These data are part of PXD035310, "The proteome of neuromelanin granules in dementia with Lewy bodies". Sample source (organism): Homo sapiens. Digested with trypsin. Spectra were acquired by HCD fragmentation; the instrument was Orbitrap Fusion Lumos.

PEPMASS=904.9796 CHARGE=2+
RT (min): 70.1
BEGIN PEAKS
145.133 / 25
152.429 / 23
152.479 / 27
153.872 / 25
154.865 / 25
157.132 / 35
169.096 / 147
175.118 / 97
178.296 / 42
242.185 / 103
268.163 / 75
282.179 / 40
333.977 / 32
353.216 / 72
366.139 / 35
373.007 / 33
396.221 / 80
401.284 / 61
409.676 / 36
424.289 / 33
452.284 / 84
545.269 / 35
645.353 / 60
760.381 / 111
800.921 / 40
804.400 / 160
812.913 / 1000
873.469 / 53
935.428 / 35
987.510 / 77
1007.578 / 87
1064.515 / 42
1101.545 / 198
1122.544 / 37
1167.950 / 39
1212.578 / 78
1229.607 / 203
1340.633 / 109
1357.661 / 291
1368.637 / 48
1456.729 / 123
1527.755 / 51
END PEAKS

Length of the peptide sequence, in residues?
The peptide is 16 residues long.

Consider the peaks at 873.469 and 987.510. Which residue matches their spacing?
Measured gap 114.041 versus residue mass 114.043: a match to asparagine (N).

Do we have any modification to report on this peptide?
The answer is no.

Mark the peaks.
175.118 y1 | 401.284 y3 | 645.353 y5 | 760.381 y6 | 873.469 y7 | 987.510 y8 | 1101.545 y9 | 1229.607 y10 | 1357.661 y11 | 1456.729 y12 | 1527.755 y13 | 812.913 y14^2 | 282.179 b3 | 353.216 b4 | 452.284 b5 | 1212.578 y10-NH3 | 1340.633 y11-NH3 | 804.400 y14-NH3^2 | 157.132 a2 | 424.289 a5 | 169.096 internal PA | 268.163 internal PAV | 396.221 internal PAVQ

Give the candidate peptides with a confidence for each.
1. ALPAVQQNNLDEDLIR (prob. 99%)

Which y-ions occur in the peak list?
y1, y3, y5, y6, y7, y8, y9, y10, y11, y12, y13 and y14.

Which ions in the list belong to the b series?
b3, b4 and b5.